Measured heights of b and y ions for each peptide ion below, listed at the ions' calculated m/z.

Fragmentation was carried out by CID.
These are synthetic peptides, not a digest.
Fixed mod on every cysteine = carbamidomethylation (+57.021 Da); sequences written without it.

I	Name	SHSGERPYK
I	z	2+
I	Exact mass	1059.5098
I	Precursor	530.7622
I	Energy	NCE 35
| MZ | rel. int. % | Annotation |
| :-: | :-: | :-: |
| 836.426 | 100 | y7 |
| 225.098 | 51 | b2 |
| 487.246 | 45 | y8(2+) |
| 749.394 | 39 | y6 |
| 457.709 | 35 | b8(2+) |
| 369.152 | 17 | b4 |
| 692.373 | 13 | y5 |
| 407.229 | 12 | y3 |
| 312.130 | 12 | b3 |
| 310.176 | 11 | y2 |
| 654.295 | 11 | b6 |
| 327.651 | 10 | b6(2+) |
| 375.201 | 9 | y6(2+) |
| 376.178 | 8 | b7(2+) |
| 418.717 | 5 | y7(2+) |
| 751.348 | 5 | b7 |
| 563.330 | 5 | y4 |
| 282.169 | 3 | y4(2+) |
| 973.485 | 1 | y8 |
//

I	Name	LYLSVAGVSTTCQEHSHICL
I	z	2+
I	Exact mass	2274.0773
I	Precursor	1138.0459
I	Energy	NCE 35
| MZ | rel. int. % | Annotation |
| :-: | :-: | :-: |
| 1472.626 | 100 | y12 |
| 1628.716 | 47 | y14 |
| 992.483 | 39 | b18(2+) |
| 1699.753 | 36 | y15 |
| 999.972 | 25 | y18(2+) |
| 1072.499 | 24 | b19(2+) |
| 1284.546 | 23 | y10 |
| 935.941 | 18 | b17(2+) |
| 1571.694 | 13 | y13 |
| 1385.594 | 13 | y11 |
| 943.430 | 11 | y17(2+) |
| 850.380 | 10 | y15(2+) |
| 899.914 | 10 | y16(2+) |
| 629.308 | 8 | y5 |
| 814.861 | 7 | y14(2+) |
| 1870.875 | 6 | b17 |
| 1646.784 | 6 | b15 |
| 1183.498 | 6 | y9 |
| 1081.504 | 6 | y19(2+) |
| 766.366 | 6 | y6 |
| 1733.816 | 5 | b16 |
| 895.409 | 4 | y7 |
| 1092.594 | 3 | b11 |
| 803.466 | 3 | b8 |
| 1798.821 | 3 | y16 |
| 1509.725 | 3 | b14 |
| 576.339 | 3 | b5 |
| 991.546 | 3 | b10 |
| 1023.468 | 2 | y8 |
| 704.398 | 2 | b7 |
| 1983.959 | 2 | b18 |
| 647.376 | 2 | b6 |
| 867.412 | 2 | b16(2+) |
| 642.777 | 1 | y10(2+) |
| 693.300 | 1 | y11(2+) |
| 823.896 | 1 | b15(2+) |
//

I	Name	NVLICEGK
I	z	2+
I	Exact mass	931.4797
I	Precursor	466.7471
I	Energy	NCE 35
| MZ | rel. int. % | Annotation |
| :-: | :-: | :-: |
| 719.376 | 100 | y6 |
| 214.119 | 27 | b2 |
| 606.292 | 27 | y5 |
| 327.203 | 17 | b3 |
| 493.208 | 11 | y4 |
| 440.287 | 6 | b4 |
| 360.191 | 2 | y6(2+) |
| 409.726 | 1 | y7(2+) |
| 729.360 | 1 | b6 |
| 333.177 | 1 | y3 |
| 600.317 | 1 | b5 |
| 204.134 | 1 | y2 |
| 786.381 | 1 | b7 |
| 818.444 | 1 | y7 |
| 147.113 | 1 | y1 |
//

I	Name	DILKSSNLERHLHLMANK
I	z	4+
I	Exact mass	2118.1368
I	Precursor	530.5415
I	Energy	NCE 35
| MZ | rel. int. % | Annotation |
| :-: | :-: | :-: |
| 631.016 | 100 | y16(3+) |
| 593.321 | 58 | y15(3+) |
| 521.612 | 35 | y13(3+) |
| 515.283 | 34 | b13(3+) |
| 658.351 | 32 | b17(3+) |
| 550.623 | 29 | y14(3+) |
| 825.431 | 24 | y14(2+) |
| 624.835 | 23 | y10(2+) |
| 576.317 | 22 | y5 |
| 552.978 | 16 | b14(3+) |
| 772.421 | 15 | b13(2+) |
| 463.233 | 15 | y4 |
| 703.891 | 15 | b12(2+) |
| 647.349 | 14 | b11(2+) |
| 620.337 | 13 | b16(3+) |
| 229.118 | 10 | b2 |
| 357.192 | 10 | y6(2+) |
| 681.377 | 10 | y11(2+) |
| 492.602 | 9 | y12(3+) |
| 596.658 | 9 | b15(3+) |
| 826.460 | 7 | y7 |
| 469.597 | 7 | b12(3+) |
| 373.878 | 7 | y9(3+) |
| 644.361 | 7 | b6 |
| 713.376 | 6 | y6 |
| 500.769 | 6 | b9(2+) |
| 758.404 | 5 | b7 |
| 560.314 | 5 | y9(2+) |
| 482.263 | 5 | y8(2+) |
| 332.193 | 4 | y3 |
| 738.399 | 4 | y12(2+) |
| 413.734 | 4 | y7(2+) |
| 470.297 | 3 | b4 |
| 261.156 | 3 | y2 |
| 416.893 | 3 | y10(3+) |
| 828.963 | 3 | b14(2+) |
| 342.202 | 3 | b3 |
| 781.915 | 2 | y13(2+) |
| 557.329 | 2 | b5 |
| 454.587 | 2 | y11(3+) |
| 288.662 | 1 | y5(2+) |
| 889.478 | 1 | y15(2+) |
| 894.483 | 1 | b15(2+) |
| 386.216 | 1 | b10(3+) |
| 276.158 | 1 | y7(3+) |
| 279.168 | 1 | b5(2+) |
| 321.845 | 1 | y8(3+) |
| 379.706 | 1 | b7(2+) |
| 871.488 | 1 | b8 |
| 1000.531 | 1 | b9 |
| 232.120 | 1 | y4(2+) |
| 963.519 | 1 | y8 |
| 238.464 | 1 | y6(3+) |
| 1002.562 | 1 | y17(2+) |
| 1119.620 | 1 | y9 |
| 1156.632 | 1 | b10 |
| 1406.775 | 1 | b12 |
| 1293.691 | 1 | b11 |
//

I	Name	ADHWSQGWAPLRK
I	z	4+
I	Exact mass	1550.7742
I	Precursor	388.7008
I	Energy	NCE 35
| MZ | rel. int. % | Annotation |
| :-: | :-: | :-: |
| 414.248 | 100 | y7(2+) |
| 513.351 | 26 | y4 |
| 478.277 | 21 | y8(2+) |
| 257.179 | 18 | y4(2+) |
| 257.494 | 18 | y6(3+) |
| 469.230 | 18 | b12(3+) |
| 363.154 | 17 | b6(2+) |
| 455.911 | 12 | y11(3+) |
| 292.698 | 12 | y5(2+) |
| 299.124 | 8 | b5(2+) |
| 276.501 | 7 | y7(3+) |
| 319.187 | 7 | y8(3+) |
| 584.388 | 6 | y5 |
| 324.130 | 5 | b3 |
| 597.242 | 5 | b5 |
| 510.210 | 4 | b4 |
| 416.298 | 4 | y3 |
| 410.224 | 3 | y10(3+) |
| 521.793 | 3 | y9(2+) |
| 348.198 | 3 | y9(3+) |
| 187.071 | 3 | b2 |
| 520.223 | 3 | b9(2+) |
| 255.608 | 2 | b4(2+) |
| 303.214 | 2 | y2 |
| 147.113 | 2 | y1 |
| 484.704 | 2 | b8(2+) |
| 725.300 | 1 | b6 |
| 782.322 | 1 | b7 |
| 391.664 | 1 | b7(2+) |
| 195.467 | 1 | y5(3+) |
| 139.438 | 1 | y3(3+) |
| 162.569 | 1 | b3(2+) |
| 770.467 | 1 | y6 |
| 152.111 | 1 | y2(2+) |
| 625.291 | 1 | b11(2+) |
| 968.401 | 1 | b8 |
| 827.489 | 1 | y7 |
| 683.362 | 1 | y11(2+) |
| 703.342 | 1 | b12(2+) |
//

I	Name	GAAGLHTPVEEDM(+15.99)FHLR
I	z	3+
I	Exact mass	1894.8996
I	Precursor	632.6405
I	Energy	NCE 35
| MZ | rel. int. % | Annotation |
| :-: | :-: | :-: |
| 963.435 | 100 | y7 |
| 763.856 | 81 | y12(2+) |
| 804.436 | 44 | b9 |
| 804.859 | 44 | b15(2+) |
| 572.330 | 35 | y4 |
| 482.221 | 34 | y7(2+) |
| 425.262 | 33 | y3 |
| 608.315 | 32 | b7 |
| 531.764 | 32 | b11(2+) |
| 546.743 | 29 | y8(2+) |
| 1062.521 | 28 | b11 |
| 861.401 | 26 | b16(2+) |
| 589.278 | 25 | b12(2+) |
| 848.909 | 22 | y14(2+) |
| 644.803 | 21 | y10(2+) |
| 933.479 | 20 | b10 |
| 834.393 | 20 | y6 |
| 360.187 | 19 | y5(2+) |
| 596.277 | 19 | y9(2+) |
| 417.700 | 18 | y6(2+) |
| 467.243 | 17 | b10(2+) |
| 370.208 | 15 | b5 |
| 288.203 | 14 | y2 |
| 1092.478 | 14 | y8 |
| 719.366 | 13 | y5 |
| 507.267 | 13 | b6 |
| 820.398 | 12 | y13(2+) |
| 213.135 | 10 | y3(2+) |
| 1288.599 | 10 | y10 |
| 402.722 | 9 | b9(2+) |
| 1177.548 | 6 | b12 |
| 257.124 | 6 | b4 |
| 662.796 | 6 | b13(2+) |
| 200.103 | 2 | b3 |
| 353.188 | 2 | b8(2+) |
| 1324.584 | 2 | b13 |
| 1389.647 | 1 | y11 |
| 304.661 | 1 | b7(2+) |
| 254.137 | 1 | b6(2+) |
//

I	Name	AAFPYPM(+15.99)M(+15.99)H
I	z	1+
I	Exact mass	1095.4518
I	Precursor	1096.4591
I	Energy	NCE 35
| MZ | rel. int. % | Annotation |
| :-: | :-: | :-: |
| 807.316 | 100 | y6 |
| 547.200 | 76 | y4 |
| 954.385 | 33 | y7 |
| 941.390 | 16 | b8 |
| 794.354 | 5 | b7 |
| 710.264 | 3 | y5 |
| 647.319 | 2 | b6 |
| 1025.422 | 1 | y8 |
| 450.148 | 1 | y3 |
| 550.266 | 1 | b5 |
| 387.203 | 1 | b4 |
//

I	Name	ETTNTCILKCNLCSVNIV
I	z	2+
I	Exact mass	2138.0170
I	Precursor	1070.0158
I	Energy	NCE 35
| MZ | rel. int. % | Annotation |
| :-: | :-: | :-: |
| 1011.476 | 100 | b17(2+) |
| 954.934 | 21 | b16(2+) |
| 954.971 | 21 | y16(2+) |
| 1448.687 | 11 | b12 |
| 1206.597 | 8 | y10 |
| 1794.818 | 7 | b15 |
| 1608.718 | 6 | b13 |
| 933.435 | 6 | b8 |
| 1005.495 | 6 | y17(2+) |
| 1319.681 | 5 | y11 |
| 1432.765 | 5 | y12 |
| 897.913 | 5 | b15(2+) |
| 691.344 | 4 | y6 |
| 820.351 | 4 | b7 |
| 847.425 | 3 | y14(2+) |
| 918.471 | 3 | y8 |
| 848.379 | 3 | b14(2+) |
| 1695.750 | 3 | b14 |
| 804.428 | 3 | y7 |
| 804.863 | 3 | b13(2+) |
| 904.447 | 3 | y15(2+) |
| 1335.603 | 3 | b11 |
| 707.266 | 3 | b6 |
| 1061.530 | 2 | b9 |
| 724.847 | 2 | b12(2+) |
| 796.901 | 2 | y13(2+) |
| 1221.560 | 2 | b10 |
| 547.236 | 2 | b5 |
| 1807.886 | 1 | y15 |
| 531.268 | 1 | b9(2+) |
| 531.314 | 1 | y5 |
| 444.282 | 1 | y4 |
| 1592.796 | 1 | y13 |
| 660.344 | 1 | y11(2+) |
| 668.305 | 1 | b11(2+) |
| 1078.502 | 1 | y9 |
| 345.213 | 1 | y3 |
| 611.284 | 1 | b10(2+) |
| 446.188 | 1 | b4 |
| 1693.843 | 1 | y14 |
| 332.145 | 1 | b3 |
| 1908.861 | 1 | b16 |
| 1908.934 | 1 | y16 |
//

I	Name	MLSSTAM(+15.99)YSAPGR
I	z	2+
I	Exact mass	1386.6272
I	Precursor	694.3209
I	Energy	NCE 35
| MZ | rel. int. % | Annotation |
| :-: | :-: | :-: |
| 329.193 | 100 | y3 |
| 1059.448 | 53 | b10 |
| 400.230 | 42 | y4 |
| 487.262 | 31 | y5 |
| 572.259 | 30 | y11(2+) |
| 868.398 | 29 | y8 |
| 1143.510 | 29 | y11 |
| 797.361 | 26 | y7 |
| 650.326 | 25 | y6 |
| 988.411 | 20 | b9 |
| 1056.478 | 16 | y10 |
| 969.446 | 13 | y9 |
| 901.379 | 9 | b8 |
| 245.132 | 6 | b2 |
| 332.164 | 6 | b3 |
| 628.801 | 6 | y12(2+) |
| 738.316 | 6 | b7 |
| 591.281 | 5 | b6 |
| 520.244 | 4 | b5 |
| 485.227 | 2 | y9(2+) |
| 1156.501 | 2 | b11 |
| 232.140 | 2 | y2 |
| 1213.523 | 1 | b12 |
| 1256.594 | 1 | y12 |
| 528.743 | 1 | y10(2+) |
| 419.196 | 1 | b4 |
| 434.703 | 1 | y8(2+) |
| 399.184 | 1 | y7(2+) |
| 325.666 | 1 | y6(2+) |
//